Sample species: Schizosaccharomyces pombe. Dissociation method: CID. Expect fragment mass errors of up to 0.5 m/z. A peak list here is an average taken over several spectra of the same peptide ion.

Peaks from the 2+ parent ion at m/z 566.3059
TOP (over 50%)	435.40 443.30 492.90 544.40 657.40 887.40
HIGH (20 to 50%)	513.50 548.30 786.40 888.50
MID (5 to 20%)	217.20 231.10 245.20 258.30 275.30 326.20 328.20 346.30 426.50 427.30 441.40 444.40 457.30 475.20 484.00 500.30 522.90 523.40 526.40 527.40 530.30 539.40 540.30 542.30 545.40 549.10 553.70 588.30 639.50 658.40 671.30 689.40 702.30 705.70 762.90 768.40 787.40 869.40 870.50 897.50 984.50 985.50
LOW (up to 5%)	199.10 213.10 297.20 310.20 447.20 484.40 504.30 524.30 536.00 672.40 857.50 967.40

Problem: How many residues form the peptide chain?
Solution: It contains 10 residues.

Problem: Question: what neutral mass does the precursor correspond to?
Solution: Neutral mass: 1130.597 Da; formula: (m/z − 1.00728) × 2.

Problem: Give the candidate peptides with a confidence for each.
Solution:
1) FPTELTPAQK (99%)

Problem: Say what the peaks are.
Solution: y2+ at 275.30, y4+ at 443.30, y5+ at 544.40, y6+ at 657.40, y7+ at 786.40, y8+ at 887.40, y9+ at 984.50, y9++ at 492.90, b2+ at 245.20, b4+ at 475.20, b5+ at 588.30, b6+ at 689.40, b8+ at 857.50, b9+ at 985.50, y5-H2O+ at 526.40, y8-H2O++ at 435.40, b4-H2O+ at 457.30, b6-H2O+ at 671.30, a2+ at 217.20, a4+ at 447.20, y3+ or b3+ at 346.30, y5-H2O+ iso1 at 527.40, y5+ iso1 at 545.40, y6+ iso1 at 658.40, b6-H2O+ iso1 at 672.40, y7+ iso1 at 787.40, y8+ iso1 at 888.50

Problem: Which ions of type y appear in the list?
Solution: y2, y4, y5, y6, y7, y8 and y9.

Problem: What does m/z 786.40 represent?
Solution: Ion y7+ is the peak at m/z 786.40: the last 7 residues (ELTPAQK), charge 1+.

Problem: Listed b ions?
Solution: b2, b4, b5, b6, b8 and b9.

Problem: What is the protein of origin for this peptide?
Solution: Protein psi1 (psi1, Q09912), residues 364 to 373.